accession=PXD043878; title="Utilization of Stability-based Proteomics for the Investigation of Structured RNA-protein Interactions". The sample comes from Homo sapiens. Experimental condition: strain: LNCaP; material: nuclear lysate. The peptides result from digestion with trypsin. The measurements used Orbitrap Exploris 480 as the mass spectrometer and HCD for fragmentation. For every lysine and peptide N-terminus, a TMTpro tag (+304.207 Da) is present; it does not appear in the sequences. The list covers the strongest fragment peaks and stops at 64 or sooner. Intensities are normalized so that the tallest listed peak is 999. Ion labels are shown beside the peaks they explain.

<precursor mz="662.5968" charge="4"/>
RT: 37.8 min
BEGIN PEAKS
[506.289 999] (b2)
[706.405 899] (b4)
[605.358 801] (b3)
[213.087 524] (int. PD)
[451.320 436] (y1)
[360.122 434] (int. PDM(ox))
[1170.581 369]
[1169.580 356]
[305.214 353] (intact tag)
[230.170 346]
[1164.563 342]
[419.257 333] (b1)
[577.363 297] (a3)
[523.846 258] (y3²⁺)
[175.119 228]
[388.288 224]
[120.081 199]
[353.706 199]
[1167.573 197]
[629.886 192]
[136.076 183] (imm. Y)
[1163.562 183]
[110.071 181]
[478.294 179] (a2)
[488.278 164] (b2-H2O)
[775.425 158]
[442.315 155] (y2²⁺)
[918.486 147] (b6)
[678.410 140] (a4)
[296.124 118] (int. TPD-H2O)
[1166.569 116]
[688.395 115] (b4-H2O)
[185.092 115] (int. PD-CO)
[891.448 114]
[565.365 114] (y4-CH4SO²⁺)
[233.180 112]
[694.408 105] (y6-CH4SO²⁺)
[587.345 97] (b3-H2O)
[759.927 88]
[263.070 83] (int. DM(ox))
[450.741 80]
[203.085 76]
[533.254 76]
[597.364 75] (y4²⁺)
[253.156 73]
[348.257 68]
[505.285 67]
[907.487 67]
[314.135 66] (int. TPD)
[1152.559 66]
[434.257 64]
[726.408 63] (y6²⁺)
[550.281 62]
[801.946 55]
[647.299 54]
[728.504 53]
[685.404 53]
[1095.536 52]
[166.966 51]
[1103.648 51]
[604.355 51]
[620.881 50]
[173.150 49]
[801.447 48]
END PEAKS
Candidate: NSVTPDM(ox)MEEM(ox)YKK (55%); or NSVTPDMM(ox)EEM(ox)YKK (45%)
Too few site-determining ions to place the modification firmly.
Species: Homo sapiens